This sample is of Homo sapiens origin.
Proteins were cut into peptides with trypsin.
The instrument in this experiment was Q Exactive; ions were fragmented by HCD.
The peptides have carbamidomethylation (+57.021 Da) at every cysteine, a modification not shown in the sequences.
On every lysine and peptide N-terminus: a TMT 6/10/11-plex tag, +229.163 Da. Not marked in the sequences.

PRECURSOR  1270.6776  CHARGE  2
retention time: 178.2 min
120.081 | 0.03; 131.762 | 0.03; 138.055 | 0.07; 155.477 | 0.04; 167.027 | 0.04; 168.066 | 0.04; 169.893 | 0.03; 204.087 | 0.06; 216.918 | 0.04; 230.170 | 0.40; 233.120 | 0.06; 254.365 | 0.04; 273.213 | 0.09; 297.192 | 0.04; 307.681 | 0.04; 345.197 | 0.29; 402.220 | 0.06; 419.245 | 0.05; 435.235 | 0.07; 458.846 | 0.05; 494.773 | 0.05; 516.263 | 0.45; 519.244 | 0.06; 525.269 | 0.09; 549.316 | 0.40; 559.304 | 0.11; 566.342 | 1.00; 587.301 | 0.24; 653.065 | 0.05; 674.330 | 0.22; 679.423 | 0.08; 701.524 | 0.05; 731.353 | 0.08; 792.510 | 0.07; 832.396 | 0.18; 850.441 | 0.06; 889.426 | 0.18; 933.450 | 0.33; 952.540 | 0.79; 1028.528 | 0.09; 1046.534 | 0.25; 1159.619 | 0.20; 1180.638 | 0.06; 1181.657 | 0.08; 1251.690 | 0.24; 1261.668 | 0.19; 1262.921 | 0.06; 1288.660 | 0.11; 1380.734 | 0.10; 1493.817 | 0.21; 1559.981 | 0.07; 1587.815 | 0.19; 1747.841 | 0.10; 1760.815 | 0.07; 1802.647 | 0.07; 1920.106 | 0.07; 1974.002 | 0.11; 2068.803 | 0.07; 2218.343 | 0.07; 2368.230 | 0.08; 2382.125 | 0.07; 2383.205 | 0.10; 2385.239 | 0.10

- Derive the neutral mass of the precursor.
  The calculation (m/z − 1.00728) × 2 returns 2539.341 Da.

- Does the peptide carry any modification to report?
  Modifications to report: none.

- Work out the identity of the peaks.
  345.197: b1 +D, 402.220: b2 +G, 516.263: b3 +N, 587.301: b4 +A, 674.330: b5 +S, 731.353: b6 +G, 832.396: b7 +T, 933.450: b8 +T, 1046.534: b9 +L, 1159.619: b10 +L, 1288.660: b11 +E, 1587.815: b14 +ALD, 1747.841: b15 +C, 1974.002: b17 +IL, 549.316: y5-H2O, 1028.528: b9-H2O, 559.304: a4, 1261.668: parent-H2O^2, 230.170: tag ion

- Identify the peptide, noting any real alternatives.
  DGNASGTTLLEALDCILPPTRP, probability 90%